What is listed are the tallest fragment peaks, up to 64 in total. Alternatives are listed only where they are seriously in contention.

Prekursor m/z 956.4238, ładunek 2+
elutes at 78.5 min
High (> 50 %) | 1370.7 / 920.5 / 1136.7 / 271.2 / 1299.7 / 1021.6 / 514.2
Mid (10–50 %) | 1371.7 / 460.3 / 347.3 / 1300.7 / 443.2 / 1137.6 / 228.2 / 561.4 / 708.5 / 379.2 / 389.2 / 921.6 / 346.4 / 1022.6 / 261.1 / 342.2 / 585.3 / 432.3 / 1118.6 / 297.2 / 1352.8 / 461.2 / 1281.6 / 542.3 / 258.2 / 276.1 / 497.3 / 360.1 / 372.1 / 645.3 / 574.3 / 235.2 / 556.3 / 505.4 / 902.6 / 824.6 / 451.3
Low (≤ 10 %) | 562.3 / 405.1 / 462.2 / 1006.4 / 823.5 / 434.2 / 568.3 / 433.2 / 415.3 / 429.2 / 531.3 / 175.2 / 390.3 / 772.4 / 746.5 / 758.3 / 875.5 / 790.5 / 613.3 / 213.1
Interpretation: GIGC[Trioxidation]YAYDTPDFTLAEK
Certainty: 0.90
Lower-ranked matches: n/a
Mods: trioxidation on C4; Elemental formula: C84H122N18O31S; Precursor mass error: +4.5 ppm; Matched intensity: 65%; Bond coverage: 13 of 16; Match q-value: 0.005; Taxon: Homo sapiens; Neutral mass: 1910.833 Da; Order not fixed by the main ion series: G1-G3, E16-K17
Assignments: 228.2 is b3 | 258.2 is y2-18 | 276.1 is y2 | 347.3 is y3 | 379.2 is b4 | 460.3 is y4 | 461.2 is y4 M+1 | 514.2 is a5 | 542.3 is b5 | 561.4 is y5 | 562.3 is y5 M+1 | 585.3 is a6 | 613.3 is b6 | 708.5 is y6 | 758.3 is b7-18 | 823.5 is y7 | 920.5 is y8 | 921.6 is y8 M+1 | 1021.6 is y9 | 1022.6 is y9 M+1 | 1118.6 is y10-18 | 1136.7 is y10 | 1137.6 is y10 M+1 | 1281.6 is y11-18 | 1299.7 is y11 | 1300.7 is y11 M+1 | 1370.7 is y12 | 1371.7 is y12 M+1

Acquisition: This sample is of Homo sapiens origin. Experimental condition: material: skeletal muscle biopsy; clinical group: healthy (no neuromuscular disorder); extract: whole tissue protein lysate, tryptic digest. Proteolytic enzyme: trypsin. The spectra come from Orbitrap Fusion Lumos, and fragmentation was by HCD. Expect fragment mass errors of up to 0.5 m/z.